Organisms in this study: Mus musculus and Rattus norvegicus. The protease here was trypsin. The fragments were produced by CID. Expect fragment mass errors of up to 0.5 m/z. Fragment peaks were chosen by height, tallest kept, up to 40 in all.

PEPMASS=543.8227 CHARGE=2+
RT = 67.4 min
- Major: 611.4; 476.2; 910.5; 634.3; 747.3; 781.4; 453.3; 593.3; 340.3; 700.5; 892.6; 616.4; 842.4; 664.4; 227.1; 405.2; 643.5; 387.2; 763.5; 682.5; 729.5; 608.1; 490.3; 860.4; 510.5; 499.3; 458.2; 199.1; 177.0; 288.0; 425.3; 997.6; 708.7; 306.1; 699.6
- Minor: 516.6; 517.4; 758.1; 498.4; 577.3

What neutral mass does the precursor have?
Taking the proton mass 1.00728 off the m/z and then multiplying by 2 gives 1085.631 Da.

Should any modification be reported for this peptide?
No.

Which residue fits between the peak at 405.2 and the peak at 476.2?
A gap of 71.0 fits alanine (A), residue mass 71.0.

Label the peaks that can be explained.
177.0 = y2 +SA | 306.1 = y3 +E | 405.2 = y4 +V | 476.2 = y5 +A | 577.3 = y6 +T | 634.3 = y7 +G | 747.3 = y8 +L | 860.4 = y9 +L | 227.1 = b2 +IL | 340.3 = b3 +L | 453.3 = b4 +L | 510.5 = b5 +G | 611.4 = b6 +T | 682.5 = b7 +A | 781.4 = b8 +V | 910.5 = b9 +E | 997.6 = b10 +S | 387.2 = y4-H2O | 458.2 = y5-H2O | 593.3 = b6-H2O | 664.4 = b7-H2O | 763.5 = b8-H2O | 199.1 = a2 | 425.3 = a4

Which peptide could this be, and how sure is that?
ILLLGTAVESA
Reliability: 99%

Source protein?
Gap junction alpha-1 protein (Gja1, P23242, Mus musculus), residues 34 to 44 (not unique: other genes encoding it, 1).

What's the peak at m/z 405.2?
The peak at m/z 405.2 is assigned to y4, which represents the last 4 residues (VESA), charge 1+.